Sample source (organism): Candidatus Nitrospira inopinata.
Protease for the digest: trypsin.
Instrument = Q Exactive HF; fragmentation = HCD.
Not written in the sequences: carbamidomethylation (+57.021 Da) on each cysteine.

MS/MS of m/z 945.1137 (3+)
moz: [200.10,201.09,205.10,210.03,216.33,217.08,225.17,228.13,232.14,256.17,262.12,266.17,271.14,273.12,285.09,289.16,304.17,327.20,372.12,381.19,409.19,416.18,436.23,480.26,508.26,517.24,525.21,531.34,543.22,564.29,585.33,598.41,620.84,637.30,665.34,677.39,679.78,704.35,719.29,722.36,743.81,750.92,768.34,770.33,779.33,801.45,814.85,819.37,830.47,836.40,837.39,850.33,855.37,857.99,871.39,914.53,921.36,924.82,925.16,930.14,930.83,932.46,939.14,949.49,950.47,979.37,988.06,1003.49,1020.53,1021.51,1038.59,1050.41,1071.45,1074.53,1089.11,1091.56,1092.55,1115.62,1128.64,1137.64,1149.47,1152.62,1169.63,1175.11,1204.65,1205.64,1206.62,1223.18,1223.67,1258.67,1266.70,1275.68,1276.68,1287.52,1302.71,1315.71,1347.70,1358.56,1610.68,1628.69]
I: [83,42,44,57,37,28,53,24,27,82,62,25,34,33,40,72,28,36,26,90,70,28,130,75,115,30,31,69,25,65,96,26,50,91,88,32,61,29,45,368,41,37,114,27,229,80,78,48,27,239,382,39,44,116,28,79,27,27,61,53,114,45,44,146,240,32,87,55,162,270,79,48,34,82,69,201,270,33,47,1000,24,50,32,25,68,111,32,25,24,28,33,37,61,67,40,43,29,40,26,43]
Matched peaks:
  205.10 b2
  232.14 y2
  256.17 int(AAI)
  262.12 b3
  271.14 int(AQA)
  289.16 y3
  304.17 int(GFV)
  327.20 int(AAIA)
  381.19 a4
  409.19 b4
  416.18 int(SEAQ)
  436.23 y4
  480.26 a5
  508.26 b5
  564.29 y5
  637.30 b6
  665.34 y6
  704.35 y7-H2O
  722.36 y7
  768.34 b7
  819.37 y8-H2O
  837.39 y8
  855.37 b8
  932.46 y9-H2O
  950.47 y9
  1003.49 y10-H2O
  1021.51 y10
  1071.45 b10
  1074.53 y11-H2O
  1092.55 y11
  1205.64 y12
  1258.67 y13-H2O
  1276.68 y13
  1287.52 b12
  1347.70 y14
  1358.56 b13
  1610.68 b16-H2O
  1628.69 b16
Ranking:
#1 GFGFVEMSSESEAQAAIAALN[+0.9840]GTQFGGR [moderate]
#2 GFGFVEMSSESEAQAAIAALNGTQFGGR isolated at M+1 [very weak]
The extra dalton could be deamidation or an isotope peak.
Protein match: Putative RNA-binding protein RbpA (rbpA, A0A0S4KYE4); Residues: 45-72; Organism: Candidatus Nitrospira; Neutral mass: 2832.319 Da